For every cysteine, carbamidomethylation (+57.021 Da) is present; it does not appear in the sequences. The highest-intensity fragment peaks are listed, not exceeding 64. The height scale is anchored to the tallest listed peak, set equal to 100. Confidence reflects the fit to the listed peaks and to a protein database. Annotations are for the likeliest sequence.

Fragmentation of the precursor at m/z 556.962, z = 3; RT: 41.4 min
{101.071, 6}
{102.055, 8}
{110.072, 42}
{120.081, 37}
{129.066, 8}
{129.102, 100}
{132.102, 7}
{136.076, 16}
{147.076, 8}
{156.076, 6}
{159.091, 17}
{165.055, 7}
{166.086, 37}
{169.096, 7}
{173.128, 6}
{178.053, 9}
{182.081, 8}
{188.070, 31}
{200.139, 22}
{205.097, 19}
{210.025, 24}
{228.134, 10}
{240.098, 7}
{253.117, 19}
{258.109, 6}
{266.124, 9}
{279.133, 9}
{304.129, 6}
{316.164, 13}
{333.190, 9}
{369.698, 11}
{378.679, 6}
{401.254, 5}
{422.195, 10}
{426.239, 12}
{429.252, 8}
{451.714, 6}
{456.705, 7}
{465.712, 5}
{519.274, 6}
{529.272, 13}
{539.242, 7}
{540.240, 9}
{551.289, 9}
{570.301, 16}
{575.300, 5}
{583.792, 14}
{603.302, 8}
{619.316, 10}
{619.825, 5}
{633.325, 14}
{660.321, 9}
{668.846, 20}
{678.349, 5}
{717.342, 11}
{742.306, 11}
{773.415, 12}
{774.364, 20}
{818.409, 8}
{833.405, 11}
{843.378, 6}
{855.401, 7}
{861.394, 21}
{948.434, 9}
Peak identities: 101.071 Q immonium, 102.055 E immonium, 110.072 H immonium, 159.091 W immonium, 205.097 y1, 266.124 b2, 316.164 y2-NH3, 333.190 y2, 369.698 b6^2, 426.239 b7^2, 519.274 b9^2, 551.289 p-NH3^3, 583.792 b10^2, 633.325 b11^2, 668.846 b12^2, 818.409 y7
Call: HQEKSKLDAEVAKW, confident
Elemental formula: C74H117N21O23
Theoretical neutral mass: 1667.8631 Da
Share of listed intensity explained: 25%
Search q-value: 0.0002
Taxon: Homo sapiens
Order not shown by the fragments: H1-Q2, E3-K6, D8-A9

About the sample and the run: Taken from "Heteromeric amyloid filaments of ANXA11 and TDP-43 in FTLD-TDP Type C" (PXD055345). In terms of species, the sample is from Homo sapiens. Sample conditions: material: prefrontal cortex, sarkosyl-insoluble filament extract; clinical group: FTLD-TDP type C; extract: sarkosyl-insoluble, chymotrypsin digest; fraction: 2. Digest: chymotrypsin. Instrument: Q Exactive Plus (fragmentation by HCD).